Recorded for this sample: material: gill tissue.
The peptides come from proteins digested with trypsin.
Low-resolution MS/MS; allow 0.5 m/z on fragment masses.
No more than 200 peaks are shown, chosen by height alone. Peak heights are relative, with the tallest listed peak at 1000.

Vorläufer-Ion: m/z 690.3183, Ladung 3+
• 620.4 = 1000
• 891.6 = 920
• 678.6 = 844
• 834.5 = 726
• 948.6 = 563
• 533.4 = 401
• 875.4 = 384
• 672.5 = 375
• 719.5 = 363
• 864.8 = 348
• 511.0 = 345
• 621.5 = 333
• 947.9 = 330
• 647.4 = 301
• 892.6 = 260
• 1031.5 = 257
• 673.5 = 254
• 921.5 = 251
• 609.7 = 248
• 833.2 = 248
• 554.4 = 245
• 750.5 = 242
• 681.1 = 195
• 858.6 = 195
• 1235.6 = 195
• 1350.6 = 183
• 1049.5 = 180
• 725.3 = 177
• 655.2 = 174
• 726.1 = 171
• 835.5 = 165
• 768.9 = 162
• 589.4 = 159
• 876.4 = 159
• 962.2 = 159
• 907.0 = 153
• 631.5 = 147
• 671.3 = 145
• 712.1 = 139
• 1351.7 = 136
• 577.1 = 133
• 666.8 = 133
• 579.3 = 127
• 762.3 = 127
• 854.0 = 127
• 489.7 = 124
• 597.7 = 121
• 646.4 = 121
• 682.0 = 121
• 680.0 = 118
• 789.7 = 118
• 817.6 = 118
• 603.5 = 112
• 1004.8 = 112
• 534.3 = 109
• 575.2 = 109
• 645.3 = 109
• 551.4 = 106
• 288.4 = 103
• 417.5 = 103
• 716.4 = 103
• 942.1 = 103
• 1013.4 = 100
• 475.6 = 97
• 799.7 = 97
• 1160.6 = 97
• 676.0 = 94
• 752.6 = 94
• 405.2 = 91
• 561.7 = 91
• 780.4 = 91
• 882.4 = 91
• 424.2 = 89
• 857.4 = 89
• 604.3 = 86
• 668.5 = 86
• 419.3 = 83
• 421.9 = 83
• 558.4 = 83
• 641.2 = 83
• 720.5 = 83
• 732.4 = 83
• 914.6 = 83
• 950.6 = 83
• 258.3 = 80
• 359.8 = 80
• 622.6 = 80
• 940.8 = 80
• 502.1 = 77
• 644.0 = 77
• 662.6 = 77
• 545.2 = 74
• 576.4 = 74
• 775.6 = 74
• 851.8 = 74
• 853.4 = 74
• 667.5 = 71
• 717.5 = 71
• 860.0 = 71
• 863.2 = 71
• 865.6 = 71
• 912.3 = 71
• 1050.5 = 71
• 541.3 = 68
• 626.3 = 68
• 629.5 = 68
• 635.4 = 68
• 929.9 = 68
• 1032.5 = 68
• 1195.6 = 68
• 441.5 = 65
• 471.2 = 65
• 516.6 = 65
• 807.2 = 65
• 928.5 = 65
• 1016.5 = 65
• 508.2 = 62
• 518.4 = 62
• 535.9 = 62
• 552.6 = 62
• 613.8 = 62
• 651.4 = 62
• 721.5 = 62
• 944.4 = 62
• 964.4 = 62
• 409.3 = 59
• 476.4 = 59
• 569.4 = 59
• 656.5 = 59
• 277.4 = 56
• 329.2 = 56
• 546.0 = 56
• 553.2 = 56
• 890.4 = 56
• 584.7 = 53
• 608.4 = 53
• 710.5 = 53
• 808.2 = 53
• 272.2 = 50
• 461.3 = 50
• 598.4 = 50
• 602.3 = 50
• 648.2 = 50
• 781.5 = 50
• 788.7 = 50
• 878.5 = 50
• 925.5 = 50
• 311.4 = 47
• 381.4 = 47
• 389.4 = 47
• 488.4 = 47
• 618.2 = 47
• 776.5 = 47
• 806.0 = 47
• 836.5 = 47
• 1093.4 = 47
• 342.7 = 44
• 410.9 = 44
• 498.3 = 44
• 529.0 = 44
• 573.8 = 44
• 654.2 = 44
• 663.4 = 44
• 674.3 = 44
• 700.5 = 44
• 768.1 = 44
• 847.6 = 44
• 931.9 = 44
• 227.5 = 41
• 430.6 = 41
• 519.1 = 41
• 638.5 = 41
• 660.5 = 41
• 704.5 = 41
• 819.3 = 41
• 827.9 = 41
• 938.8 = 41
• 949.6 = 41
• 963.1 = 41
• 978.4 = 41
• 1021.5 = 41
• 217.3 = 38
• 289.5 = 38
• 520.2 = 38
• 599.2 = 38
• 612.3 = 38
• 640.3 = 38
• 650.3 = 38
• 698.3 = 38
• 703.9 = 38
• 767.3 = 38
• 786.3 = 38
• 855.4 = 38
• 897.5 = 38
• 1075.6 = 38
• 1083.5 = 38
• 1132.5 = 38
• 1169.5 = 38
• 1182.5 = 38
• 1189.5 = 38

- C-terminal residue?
  Arginine [R].

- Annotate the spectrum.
  y(2) at 288.4, y(3) at 419.3, y(4) at 533.4, y(5) at 620.4, y(6) at 719.5, y(7) at 834.5, y(8)++ at 511.0, y(9)++ at 554.4, y(10)++ at 597.7, y(12)++ at 712.1, y(14)++ at 833.2, y(16)++ at 942.1, b(4) at 405.2, b(6) at 647.4, b(7) at 762.3, b(8) at 875.4, b(10) at 1049.5, b(11) at 1235.6, b(12) at 1350.6, b(12)++ at 676.0, b(13)++ at 725.3, b(14)++ at 768.9, b(16)++ at 891.6, b(17)++ at 947.9, b(8)-H2O at 857.4, b(10)-H2O at 1031.5, b(13)-H2O++ at 716.4, b(16)-H2O++ at 882.4, y(4) isotope at 534.3, y(5) isotope at 621.5, y(6) isotope at 720.5, y(7) isotope at 835.5, b(8) isotope at 876.4, b(10)-H2O isotope at 1032.5, b(10) isotope at 1050.5, b(12) isotope at 1351.7

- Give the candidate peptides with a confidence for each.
  ADAFNQDISSWDVSNMIR, confident, 99%

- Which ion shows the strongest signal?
  m/z 620.4: y(5), the last 5 residues (SNMIR), charge 1+.

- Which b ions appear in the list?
  b4, b6, b7, b8, b10, b11, b12, b13, b14, b16 and b17.

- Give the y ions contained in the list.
  y2, y3, y4, y5, y6, y7, y8, y9, y10, y12, y14 and y16.